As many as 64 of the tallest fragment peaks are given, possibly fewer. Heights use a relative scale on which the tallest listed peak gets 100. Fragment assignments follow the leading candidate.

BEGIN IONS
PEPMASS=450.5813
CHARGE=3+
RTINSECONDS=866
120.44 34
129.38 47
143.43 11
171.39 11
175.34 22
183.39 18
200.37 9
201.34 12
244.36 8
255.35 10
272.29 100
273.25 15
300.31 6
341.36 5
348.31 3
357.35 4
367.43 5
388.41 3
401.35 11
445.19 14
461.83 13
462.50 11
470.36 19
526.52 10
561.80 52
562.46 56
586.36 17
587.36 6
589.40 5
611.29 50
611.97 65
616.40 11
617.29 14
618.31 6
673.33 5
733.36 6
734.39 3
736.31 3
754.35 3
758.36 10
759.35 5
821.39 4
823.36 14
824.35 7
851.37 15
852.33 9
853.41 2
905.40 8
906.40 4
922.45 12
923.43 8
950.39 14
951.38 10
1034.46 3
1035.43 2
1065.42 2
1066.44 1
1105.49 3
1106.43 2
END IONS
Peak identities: none made
Plausible peptides: none found
Measured neutral mass: 1348.722 Da

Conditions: The enzyme used for digestion was trypsin. Instrument: Orbitrap Fusion, HCD. Fragments were measured at unit resolution, so match them within 0.5 m/z.